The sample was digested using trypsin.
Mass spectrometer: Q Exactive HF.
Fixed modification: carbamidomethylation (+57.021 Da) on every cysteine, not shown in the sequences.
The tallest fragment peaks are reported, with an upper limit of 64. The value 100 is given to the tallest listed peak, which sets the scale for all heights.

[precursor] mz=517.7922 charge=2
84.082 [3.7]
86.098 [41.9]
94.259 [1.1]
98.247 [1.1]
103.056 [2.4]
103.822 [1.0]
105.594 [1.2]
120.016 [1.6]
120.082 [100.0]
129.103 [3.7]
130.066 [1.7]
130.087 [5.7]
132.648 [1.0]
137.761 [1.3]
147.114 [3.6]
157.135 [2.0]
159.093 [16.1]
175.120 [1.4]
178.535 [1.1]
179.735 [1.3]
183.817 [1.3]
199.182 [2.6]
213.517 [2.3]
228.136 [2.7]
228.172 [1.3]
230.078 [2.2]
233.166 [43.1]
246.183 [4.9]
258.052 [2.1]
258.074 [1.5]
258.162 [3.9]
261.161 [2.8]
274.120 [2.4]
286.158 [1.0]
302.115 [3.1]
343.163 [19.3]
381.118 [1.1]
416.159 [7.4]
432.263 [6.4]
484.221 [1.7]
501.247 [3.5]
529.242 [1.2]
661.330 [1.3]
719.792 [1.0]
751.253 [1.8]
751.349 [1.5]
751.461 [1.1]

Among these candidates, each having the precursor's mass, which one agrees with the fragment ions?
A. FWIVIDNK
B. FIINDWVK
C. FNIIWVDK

Best fit: B

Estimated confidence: very high, 98%
Peaks accounted for:
84.082,immonium K-NH3
86.098,immonium L/I
120.082,immonium F
129.103,y1-H2O
130.087,y1-NH3
147.114,y1
159.093,immonium W
228.136,int. IN
228.172,y2-H2O
230.078,int. ND
233.166,a2
246.183,y2
258.162,int. WV-CO
261.161,b2
274.120,int. DW-CO
286.158,int. WV
302.115,int. DW
343.163,int. IND
416.159,int. NDW
432.263,y3
529.242,int. INDW
661.330,y5